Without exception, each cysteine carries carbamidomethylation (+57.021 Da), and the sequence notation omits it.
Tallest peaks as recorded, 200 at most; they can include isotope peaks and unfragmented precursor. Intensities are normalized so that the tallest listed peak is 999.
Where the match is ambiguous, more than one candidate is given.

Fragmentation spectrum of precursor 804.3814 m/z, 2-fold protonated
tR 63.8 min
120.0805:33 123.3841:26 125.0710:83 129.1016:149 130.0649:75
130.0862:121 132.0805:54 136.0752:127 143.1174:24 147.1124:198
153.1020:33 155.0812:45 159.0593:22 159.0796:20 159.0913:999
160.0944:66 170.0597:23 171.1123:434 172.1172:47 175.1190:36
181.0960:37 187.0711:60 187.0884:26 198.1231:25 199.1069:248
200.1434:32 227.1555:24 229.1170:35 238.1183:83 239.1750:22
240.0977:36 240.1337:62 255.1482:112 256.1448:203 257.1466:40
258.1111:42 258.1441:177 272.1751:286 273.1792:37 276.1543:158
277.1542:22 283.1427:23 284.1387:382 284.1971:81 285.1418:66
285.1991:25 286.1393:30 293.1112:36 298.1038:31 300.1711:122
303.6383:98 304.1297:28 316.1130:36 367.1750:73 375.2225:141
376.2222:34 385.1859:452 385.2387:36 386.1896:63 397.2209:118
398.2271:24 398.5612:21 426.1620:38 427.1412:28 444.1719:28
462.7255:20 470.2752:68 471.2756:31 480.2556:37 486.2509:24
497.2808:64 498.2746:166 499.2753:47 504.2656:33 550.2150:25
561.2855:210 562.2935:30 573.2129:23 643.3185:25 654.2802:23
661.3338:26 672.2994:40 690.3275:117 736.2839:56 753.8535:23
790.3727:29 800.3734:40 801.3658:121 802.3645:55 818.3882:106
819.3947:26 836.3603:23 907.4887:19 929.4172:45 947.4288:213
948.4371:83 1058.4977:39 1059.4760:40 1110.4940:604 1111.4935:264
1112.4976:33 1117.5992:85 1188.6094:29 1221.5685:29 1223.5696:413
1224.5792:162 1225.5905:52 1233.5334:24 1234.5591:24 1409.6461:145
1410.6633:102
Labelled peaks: y1 = 147.1124 | y2 = 276.1543 | y3 = 375.2225 | y4 = 504.2656 | y5 = 561.2855 | y6 = 690.3275 | y7 = 818.3882 | y8 = 947.4288 | y9 = 1110.4940 | y10 = 1223.5696 | y11 = 1409.6461 | y12++ = 753.8535 | b2 = 199.1069 | b3 = 385.1859 | b4 = 498.2746 | b5 = 661.3338 | b6 = 790.3727 | b10 = 1233.5334 | y1-H2O = 129.1016 | y1-NH3 = 130.0862 | y2-H2O = 258.1441 | y4-H2O = 486.2509 | y7-H2O = 800.3734 | y7-NH3 = 801.3658 | y8-H2O = 929.4172 | b2-H2O = 181.0960 | b3-H2O = 367.1750 | b4-H2O = 480.2556 | b5-H2O = 643.3185 | a2 = 171.1123 | a4 = 470.2752 | internal EG = 187.0711 | internal EV = 229.1170 | internal PW-CO = 256.1448 | internal WL-CO = 272.1751 | internal LY = 277.1542 | internal PW = 284.1387 | internal GEV = 286.1393 | internal YE = 293.1112 | internal EGE-H2O = 298.1038 | internal WL = 300.1711 | internal EGE = 316.1130 | internal PWL = 397.2209 | internal EQEG = 444.1719 | internal YEQE = 550.2150 | Y immonium = 136.0752 | W immonium = 159.0913 | W immonium M+1 = 160.0944 | a2 M+1 = 172.1172 | internal PW-CO M+1 = 257.1466 | internal WL-CO M+1 = 273.1792 | internal PW M+1 = 285.1418 | y3 M+1 = 376.2222 | b3 M+1 = 386.1896 | internal PWL M+1 = 398.2271 | a4 M+1 = 471.2756 | b4 M+1 = 499.2753 | y5 M+1 = 562.2935 | y7-NH3 M+1 = 802.3645 | y7 M+1 = 819.3947 | y8 M+1 = 948.4371 | y9 M+1 = 1111.4935 | y9 M+2 = 1112.4976 | y10 M+1 = 1224.5792 | y10 M+2 = 1225.5905
Best candidate: TPWLYEQEGEVEK [secure, 99%]
Modified residues: none | Mass error: -2.0 ppm | Intensity explained: 81% | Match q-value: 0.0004 | Species: Homo sapiens | Observed mass: 1606.748 Da

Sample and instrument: The study covers Caenorhabditis elegans and Homo sapiens. The proteins underwent trypsin digestion. Spectra were recorded on Q Exactive HF using HCD fragmentation.